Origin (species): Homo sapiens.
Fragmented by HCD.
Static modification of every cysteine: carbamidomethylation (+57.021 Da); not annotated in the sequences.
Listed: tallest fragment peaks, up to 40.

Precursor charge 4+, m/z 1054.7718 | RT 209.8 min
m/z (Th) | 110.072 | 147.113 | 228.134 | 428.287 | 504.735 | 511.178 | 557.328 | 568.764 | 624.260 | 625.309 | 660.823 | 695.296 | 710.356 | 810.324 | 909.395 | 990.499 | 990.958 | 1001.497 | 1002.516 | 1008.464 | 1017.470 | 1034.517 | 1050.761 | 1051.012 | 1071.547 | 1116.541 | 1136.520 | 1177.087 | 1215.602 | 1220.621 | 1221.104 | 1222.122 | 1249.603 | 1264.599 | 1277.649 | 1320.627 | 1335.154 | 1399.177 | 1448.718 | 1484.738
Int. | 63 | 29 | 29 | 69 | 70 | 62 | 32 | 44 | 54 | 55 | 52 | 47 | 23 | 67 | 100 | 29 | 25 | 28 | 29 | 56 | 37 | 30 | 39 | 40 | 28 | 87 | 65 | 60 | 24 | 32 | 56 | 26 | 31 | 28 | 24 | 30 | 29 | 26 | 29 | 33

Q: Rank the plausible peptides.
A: [+42.0106]-SEHDLADVVQIAVEDLSPDHPVVLENHVVTDEDEPALK
Chance of being right: 0.99
Competing matches: -

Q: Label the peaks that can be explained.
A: 110.072 = Imm-H, 147.113 = y1, 228.134 = int. VQ, 428.287 = y4, 504.735 = b9²⁺, 511.178 = b4, 557.328 = y5, 568.764 = b10²⁺, 624.260 = b5, 625.309 = b11²⁺, 660.823 = b12²⁺, 695.296 = b6, 710.356 = b13²⁺, 810.324 = b7, 909.395 = b8, 1002.516 = y18²⁺, 1008.464 = b9, 1017.470 = y9, 1116.541 = y10, 1136.520 = b10, 1177.087 = y21²⁺, 1215.602 = y11, 1249.603 = b11, 1320.627 = b12, 1399.177 = y25²⁺, 1448.718 = y26²⁺

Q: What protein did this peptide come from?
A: Protein BANP (BANP, Q8N9N5), residues 3 to 40.